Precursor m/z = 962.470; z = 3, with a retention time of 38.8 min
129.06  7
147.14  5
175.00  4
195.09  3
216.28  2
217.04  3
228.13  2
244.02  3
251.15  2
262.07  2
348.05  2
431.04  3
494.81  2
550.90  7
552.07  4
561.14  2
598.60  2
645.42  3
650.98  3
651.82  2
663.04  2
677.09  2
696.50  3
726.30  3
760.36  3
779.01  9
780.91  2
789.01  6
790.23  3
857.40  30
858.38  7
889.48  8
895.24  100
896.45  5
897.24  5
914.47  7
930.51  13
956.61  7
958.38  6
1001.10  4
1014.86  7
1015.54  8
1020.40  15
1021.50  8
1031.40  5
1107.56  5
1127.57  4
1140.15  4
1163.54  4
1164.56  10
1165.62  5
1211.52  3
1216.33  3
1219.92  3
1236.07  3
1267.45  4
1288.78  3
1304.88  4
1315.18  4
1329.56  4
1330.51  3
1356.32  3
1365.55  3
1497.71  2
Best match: SDPGWERSDSVLPASHGHLPQAGSLER - 90%
PTMs: none; Calculated monoisotopic mass: 2884.3852 Da; Explained intensity: 54%; Cleavages seen: 11 of 26; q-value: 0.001; Protein's organism: Mus musculus; Measured neutral mass: 2884.388 Da
Peak annotations:
- y5, 561.14
- y7, 760.36
- y8, 857.40
- y11, 1164.56
- y15++, 779.01
- y25+++, 895.24
- b11, 1216.33
- b12, 1329.56
- b14, 1497.71
- b18++, 958.38
- b19++, 1014.86
- b21++, 1127.57
- b26++, 1356.32
- y20-H2O++, 1020.40
- precursor-H2O+++, 956.61
- y8 13C, 858.38
- y11 13C, 1165.62
- b12 13C, 1330.51

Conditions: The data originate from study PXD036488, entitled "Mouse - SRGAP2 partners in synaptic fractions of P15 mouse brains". The origin of the sample is Mus musculus. Sample details: strain: Swiss; material: brain synaptic membrane fraction; time: postnatal day 15; extract: co-immunoprecipitation, on-bead tryptic digest. Proteolysis was carried out with trypsin. The peptide ions were fragmented by HCD; the mass spectrometer was Orbitrap Fusion. Fragment m/z values are accurate only to about 0.5.